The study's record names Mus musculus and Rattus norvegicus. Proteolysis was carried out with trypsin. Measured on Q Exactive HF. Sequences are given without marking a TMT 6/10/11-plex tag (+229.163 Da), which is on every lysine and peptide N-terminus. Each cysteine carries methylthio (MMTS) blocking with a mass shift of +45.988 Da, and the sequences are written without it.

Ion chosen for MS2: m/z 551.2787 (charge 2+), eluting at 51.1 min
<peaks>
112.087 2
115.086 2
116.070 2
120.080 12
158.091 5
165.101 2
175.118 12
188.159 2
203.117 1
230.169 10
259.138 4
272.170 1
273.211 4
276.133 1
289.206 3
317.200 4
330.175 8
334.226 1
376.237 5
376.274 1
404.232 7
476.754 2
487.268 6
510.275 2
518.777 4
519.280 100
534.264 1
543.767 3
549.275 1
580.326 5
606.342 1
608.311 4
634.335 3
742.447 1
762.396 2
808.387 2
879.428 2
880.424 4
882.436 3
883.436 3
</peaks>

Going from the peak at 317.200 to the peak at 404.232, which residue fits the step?
The peaks are 87.032 apart, matching serine (S) with residue mass 87.032.

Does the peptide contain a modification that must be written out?
Yes; oxidation on M3.

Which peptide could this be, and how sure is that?
SSM[+15.9949]FQTR [highly likely]

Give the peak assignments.
112.087 → imm(R-NH3)
120.080 → imm(F)
158.091 → y1-NH3
175.118 → y1
230.169 → tag ion
259.138 → y2-NH3
289.206 → a1
317.200 → b1
376.237 → a2
404.232 → b2
487.268 → b3-CH4SO
519.280 → parent-CH4SO²⁺
534.264 → y4-NH3
634.335 → y5-CH4SO
762.396 → b5-CH4SO
808.387 → b5-H2O

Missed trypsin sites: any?
None.

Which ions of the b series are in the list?
b1 and b2.

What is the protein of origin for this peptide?
Platelet glycoprotein 4 (Cd36, Q08857, Mus musculus), residues 167 to 173; it is shared, with other genes numbering 3.